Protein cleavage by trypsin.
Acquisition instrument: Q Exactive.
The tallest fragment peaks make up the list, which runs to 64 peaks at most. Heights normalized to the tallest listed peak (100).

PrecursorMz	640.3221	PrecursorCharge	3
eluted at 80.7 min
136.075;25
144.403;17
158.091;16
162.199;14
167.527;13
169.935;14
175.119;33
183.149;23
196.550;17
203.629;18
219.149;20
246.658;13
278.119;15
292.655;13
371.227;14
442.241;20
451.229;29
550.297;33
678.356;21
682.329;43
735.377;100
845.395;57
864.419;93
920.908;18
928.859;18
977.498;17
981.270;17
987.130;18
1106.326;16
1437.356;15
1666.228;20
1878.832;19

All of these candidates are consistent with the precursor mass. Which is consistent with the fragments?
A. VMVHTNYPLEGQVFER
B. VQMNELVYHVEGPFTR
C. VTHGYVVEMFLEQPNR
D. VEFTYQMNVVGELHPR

Best fit: A

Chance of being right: 99%
Matched peaks: 175.119 [y1]; 451.229 [y3]; 550.297 [y4]; 678.356 [y5]; 735.377 [y6]; 864.419 [y7]; 977.498 [y8]; 682.329 [b6]; 845.395 [b7]; 158.091 [y1-NH3]; 136.075 [imm(Y)]